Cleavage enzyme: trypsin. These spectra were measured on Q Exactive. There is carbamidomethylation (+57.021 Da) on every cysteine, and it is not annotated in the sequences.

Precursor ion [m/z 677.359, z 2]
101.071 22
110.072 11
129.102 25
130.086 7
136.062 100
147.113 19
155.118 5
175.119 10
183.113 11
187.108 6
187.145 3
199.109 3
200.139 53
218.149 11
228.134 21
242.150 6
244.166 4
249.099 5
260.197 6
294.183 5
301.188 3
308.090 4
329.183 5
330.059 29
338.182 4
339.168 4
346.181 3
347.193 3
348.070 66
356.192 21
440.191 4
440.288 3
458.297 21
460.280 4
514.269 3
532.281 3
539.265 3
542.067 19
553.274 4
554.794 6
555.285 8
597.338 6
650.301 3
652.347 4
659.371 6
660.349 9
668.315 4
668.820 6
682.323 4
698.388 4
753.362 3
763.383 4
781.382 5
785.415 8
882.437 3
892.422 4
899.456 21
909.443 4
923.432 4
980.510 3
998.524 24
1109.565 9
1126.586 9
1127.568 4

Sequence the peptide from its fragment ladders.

For the precursor at m/z 677.359 in charge state 2+, the neutral mass is 1352.703 Da.

y ladder as read from the C-terminus, with water plus a proton (19.018) as the base:
y1 147.113: +128.095 = K
y2 218.149: +71.036 = A
y3 347.193: +129.044 = E
y4 460.280: +113.087 = L/I
y5 597.338: +137.058 = H
y6 698.388: +101.050 = T
y7 785.415: +87.027 = S
y8 899.456: +114.041 = N
y9 998.524: +99.068 = V
y10 1126.586: +128.062 = Q
Going from the last y ion to the whole peptide (MH+): 227.12 = possibly A + R, or L/I + N, or Q + V

From a start of one proton (1.007), the b ions read from the N-terminal end:
b2 228.134: +227.127 = possibly A + R, or L/I + N, or Q + V
b3 356.192: +128.058 = Q

That gives [227.127]QVNSTHLEAK; these steps do not settle the rest. Leu and Ile weigh the same, so both are written L.

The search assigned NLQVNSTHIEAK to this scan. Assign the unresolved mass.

- NL: calculated 227.127, observed 227.127
Total: 1352.705 Da calculated, 1352.703 Da from the precursor.

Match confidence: 0.99
Annotated peaks: y1 (147.113), y2 (218.149), y3 (347.193), y4 (460.280), y5 (597.338), y6 (698.388), y7 (785.415), y8 (899.456), y9 (998.524), y10 (1126.586), b2 (228.134), b3 (356.192), y1-H2O (129.102), y1-NH3 (130.086), y3-H2O (329.183), y8-NH3 (882.437), y9-H2O (980.510), y10-NH3 (1109.565), y10-H2O^2+ (554.794), y10-NH3^2+ (555.285), b3-H2O (338.182), b3-NH3 (339.168), a2 (200.139), internal NSTH (440.191), immonium Q (101.071), immonium H (110.072)